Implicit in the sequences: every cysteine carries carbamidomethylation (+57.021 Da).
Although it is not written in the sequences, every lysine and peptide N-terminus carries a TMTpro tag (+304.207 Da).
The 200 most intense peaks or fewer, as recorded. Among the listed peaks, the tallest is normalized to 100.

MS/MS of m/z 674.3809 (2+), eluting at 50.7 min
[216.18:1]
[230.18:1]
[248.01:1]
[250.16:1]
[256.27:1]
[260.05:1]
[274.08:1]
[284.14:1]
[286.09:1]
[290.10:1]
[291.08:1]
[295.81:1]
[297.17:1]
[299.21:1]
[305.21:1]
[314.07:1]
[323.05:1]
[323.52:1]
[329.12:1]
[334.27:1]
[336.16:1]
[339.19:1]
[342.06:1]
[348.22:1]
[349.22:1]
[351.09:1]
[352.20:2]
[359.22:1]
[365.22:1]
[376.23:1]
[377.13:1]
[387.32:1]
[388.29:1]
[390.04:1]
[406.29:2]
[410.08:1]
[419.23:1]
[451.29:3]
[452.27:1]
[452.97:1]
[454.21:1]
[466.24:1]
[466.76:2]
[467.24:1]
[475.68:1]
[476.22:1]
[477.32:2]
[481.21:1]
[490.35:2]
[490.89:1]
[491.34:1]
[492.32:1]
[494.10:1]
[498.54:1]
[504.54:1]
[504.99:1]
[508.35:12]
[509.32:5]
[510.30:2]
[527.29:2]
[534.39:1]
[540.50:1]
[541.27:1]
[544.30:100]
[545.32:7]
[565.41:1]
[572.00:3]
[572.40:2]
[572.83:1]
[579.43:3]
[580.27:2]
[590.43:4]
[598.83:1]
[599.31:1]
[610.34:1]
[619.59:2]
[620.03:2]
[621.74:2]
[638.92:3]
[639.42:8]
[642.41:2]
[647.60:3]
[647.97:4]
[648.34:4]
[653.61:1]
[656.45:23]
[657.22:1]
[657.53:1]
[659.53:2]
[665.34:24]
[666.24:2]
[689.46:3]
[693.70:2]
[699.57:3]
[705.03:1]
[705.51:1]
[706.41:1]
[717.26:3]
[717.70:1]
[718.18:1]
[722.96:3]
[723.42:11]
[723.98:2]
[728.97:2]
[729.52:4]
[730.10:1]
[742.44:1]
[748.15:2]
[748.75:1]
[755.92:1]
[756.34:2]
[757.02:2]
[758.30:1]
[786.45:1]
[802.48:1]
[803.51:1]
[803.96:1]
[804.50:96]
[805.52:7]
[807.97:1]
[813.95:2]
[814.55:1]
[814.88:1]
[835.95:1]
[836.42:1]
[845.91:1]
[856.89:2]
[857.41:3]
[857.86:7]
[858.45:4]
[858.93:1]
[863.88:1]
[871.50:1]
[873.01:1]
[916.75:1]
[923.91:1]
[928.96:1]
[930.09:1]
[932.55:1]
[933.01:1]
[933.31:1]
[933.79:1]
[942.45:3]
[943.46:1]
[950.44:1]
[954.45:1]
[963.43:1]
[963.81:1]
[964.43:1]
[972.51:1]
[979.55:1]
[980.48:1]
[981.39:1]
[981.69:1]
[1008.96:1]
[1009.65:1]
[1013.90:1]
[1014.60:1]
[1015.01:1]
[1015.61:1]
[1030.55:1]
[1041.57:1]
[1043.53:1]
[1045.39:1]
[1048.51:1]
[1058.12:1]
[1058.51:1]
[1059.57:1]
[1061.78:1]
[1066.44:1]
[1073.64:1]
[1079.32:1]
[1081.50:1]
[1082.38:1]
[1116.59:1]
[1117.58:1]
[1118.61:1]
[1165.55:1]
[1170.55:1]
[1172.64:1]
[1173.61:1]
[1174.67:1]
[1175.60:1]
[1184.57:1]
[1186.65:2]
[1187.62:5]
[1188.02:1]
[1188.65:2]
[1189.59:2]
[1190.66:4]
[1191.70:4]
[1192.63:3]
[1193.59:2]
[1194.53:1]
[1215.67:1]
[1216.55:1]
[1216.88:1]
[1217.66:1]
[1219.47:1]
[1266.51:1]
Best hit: TAIVDPASNR 99%
Mods: only the fixed ones
Elemental formula: C51[13C]7H99N15[15N]2O19
Calculated monoisotopic mass: 1346.7479 Da
Intensity explained: 49%
Cleavages seen: 4 of 9
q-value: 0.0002
Protein's organism: Streptomyces formicae
Explained peaks: y5 = 544.30, b5 = 804.50, prec-H2O++ = 665.34, b5 isotope = 805.52, y5 isotope = 545.32, b3 = 590.43, y9 = 942.45, b4 = 689.46, y6-NH3 = 642.41, b1 = 406.29, y9 isotope = 943.46

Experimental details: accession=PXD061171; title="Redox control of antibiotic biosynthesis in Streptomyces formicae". This sample is of Streptomyces formicae origin. Experimental condition: material: whole-cell biomass; medium: SFM agar; time: 5 days growth. Proteolysis was carried out with trypsin. Instrument used: Orbitrap Eclipse. Fragmentation used: CID. Fragment m/z values are accurate only to about 0.5.